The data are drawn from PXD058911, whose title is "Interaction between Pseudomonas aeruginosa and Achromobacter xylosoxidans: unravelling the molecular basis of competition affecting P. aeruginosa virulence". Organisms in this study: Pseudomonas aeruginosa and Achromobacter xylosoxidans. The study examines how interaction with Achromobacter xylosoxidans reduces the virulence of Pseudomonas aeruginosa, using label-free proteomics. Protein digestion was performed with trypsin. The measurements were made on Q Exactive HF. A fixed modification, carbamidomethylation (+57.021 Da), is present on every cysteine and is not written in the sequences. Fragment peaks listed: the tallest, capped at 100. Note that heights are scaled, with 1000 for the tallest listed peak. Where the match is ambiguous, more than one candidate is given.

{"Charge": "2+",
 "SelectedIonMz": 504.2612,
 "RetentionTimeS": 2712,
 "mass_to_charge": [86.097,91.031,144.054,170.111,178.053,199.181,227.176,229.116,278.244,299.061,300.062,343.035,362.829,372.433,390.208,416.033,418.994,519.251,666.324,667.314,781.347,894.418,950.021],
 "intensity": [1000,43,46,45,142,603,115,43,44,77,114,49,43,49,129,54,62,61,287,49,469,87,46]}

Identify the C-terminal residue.
R = arginine.

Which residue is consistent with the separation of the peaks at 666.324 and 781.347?
The observed gap, 115.023, agrees with the residue mass of aspartate (D), 115.027.

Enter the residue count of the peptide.
Peptide length = 8 residues.

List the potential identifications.
LLDFESQR
Confidence: 99%

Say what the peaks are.
86.097 → L/I immonium
199.181 → a2
227.176 → b2
229.116 → internal LD
390.208 → y3
519.251 → y4
666.324 → y5
781.347 → y6
894.418 → y7

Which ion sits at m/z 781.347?
The identity of the m/z 781.347 peak is y6: the last 6 residues (DFESQR), charge 1+.

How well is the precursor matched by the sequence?
The expected m/z is 504.2615, making the error -0.5 ppm.

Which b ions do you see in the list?
b2.